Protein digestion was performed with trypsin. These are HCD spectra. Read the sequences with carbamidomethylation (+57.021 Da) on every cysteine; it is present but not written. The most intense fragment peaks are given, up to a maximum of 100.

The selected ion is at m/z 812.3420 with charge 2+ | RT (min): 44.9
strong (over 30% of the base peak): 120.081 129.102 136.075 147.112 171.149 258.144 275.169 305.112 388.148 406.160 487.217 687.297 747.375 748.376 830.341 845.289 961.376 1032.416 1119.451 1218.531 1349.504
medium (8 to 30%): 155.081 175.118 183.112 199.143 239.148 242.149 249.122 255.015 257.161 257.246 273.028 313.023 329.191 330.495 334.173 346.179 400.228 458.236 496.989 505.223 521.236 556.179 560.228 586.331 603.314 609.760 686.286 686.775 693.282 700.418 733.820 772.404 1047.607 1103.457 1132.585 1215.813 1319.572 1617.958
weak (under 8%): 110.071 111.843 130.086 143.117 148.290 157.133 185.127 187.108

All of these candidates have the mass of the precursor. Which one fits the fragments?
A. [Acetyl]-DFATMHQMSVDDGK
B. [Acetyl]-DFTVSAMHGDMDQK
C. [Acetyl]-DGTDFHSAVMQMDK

Answer: B ([Acetyl]-DFTVSAMHGDMDQK). Matching b and y ions: 4 for A, 17 for B and 4 for C.

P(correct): 99%
Marked peaks: [(147.112, "y1"), (275.169, "y2"), (521.236, "y4"), (693.282, "y6"), (830.341, "y7"), (961.376, "y8"), (1032.416, "y9"), (1119.451, "y10"), (560.228, "y10²⁺"), (1218.531, "y11"), (609.760, "y11²⁺"), (1319.572, "y12"), (733.820, "y13²⁺"), (305.112, "b2"), (406.160, "b3"), (505.223, "b4"), (1349.504, "b12"), (129.102, "y1-H2O"), (130.086, "y1-NH3"), (257.161, "y2-H2O"), (258.144, "y2-NH3"), (388.148, "b3-H2O"), (487.217, "b4-H2O"), (187.108, "int. VS"), (249.122, "int. FT"), (110.071, "Imm-H"), (120.081, "Imm-F")]